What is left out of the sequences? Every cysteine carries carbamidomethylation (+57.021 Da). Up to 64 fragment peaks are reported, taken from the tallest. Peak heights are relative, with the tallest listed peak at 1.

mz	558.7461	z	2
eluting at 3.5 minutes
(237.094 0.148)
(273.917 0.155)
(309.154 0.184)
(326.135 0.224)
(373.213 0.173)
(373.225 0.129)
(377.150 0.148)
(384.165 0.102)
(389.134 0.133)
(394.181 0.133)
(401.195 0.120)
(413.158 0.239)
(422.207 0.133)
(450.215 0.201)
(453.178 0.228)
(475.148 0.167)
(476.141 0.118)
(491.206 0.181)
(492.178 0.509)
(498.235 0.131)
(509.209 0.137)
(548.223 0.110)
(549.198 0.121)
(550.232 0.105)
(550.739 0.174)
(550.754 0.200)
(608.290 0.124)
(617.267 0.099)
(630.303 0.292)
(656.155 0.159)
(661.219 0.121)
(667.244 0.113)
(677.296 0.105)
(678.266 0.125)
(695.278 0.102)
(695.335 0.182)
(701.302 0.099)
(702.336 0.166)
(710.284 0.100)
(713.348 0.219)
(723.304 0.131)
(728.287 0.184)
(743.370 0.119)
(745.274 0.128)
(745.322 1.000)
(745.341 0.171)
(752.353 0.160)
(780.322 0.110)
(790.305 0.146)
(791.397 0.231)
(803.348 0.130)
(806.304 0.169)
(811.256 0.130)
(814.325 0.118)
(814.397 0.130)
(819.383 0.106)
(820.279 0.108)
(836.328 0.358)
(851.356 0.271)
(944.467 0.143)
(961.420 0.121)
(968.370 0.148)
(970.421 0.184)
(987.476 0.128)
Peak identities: y4 at 422.21, y5 at 608.29, y6 at 723.30, y7 at 851.36, b3 at 394.18, b4 at 509.21, b5 at 695.28, y8-18 at 970.42, b3-17 at 377.15, b4-18 at 491.21, b4-17 at 492.18, b5-17 at 678.27, precursor-17^2+ at 550.23
Best hit: QHQDWMSGK (0.95)
Modified residues: none; Elemental formula: C47H69N15O15S; Monoisotopic mass: 1115.4818 Da; Intensity explained: 21%; Bonds covered: 4 of 8; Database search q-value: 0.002; Termini: one end was not made by the enzyme; Residues the ladder does not order: Q1-H2, M6-K9

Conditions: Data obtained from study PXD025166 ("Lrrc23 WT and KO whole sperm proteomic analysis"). Biological source: Mus musculus. Experimental condition: material: sperm; genotype: Lrrc23 knockout; extract: urea lysate, trypsin digest. enzyme=trypsin. MS/MS acquired on timsTOF Pro.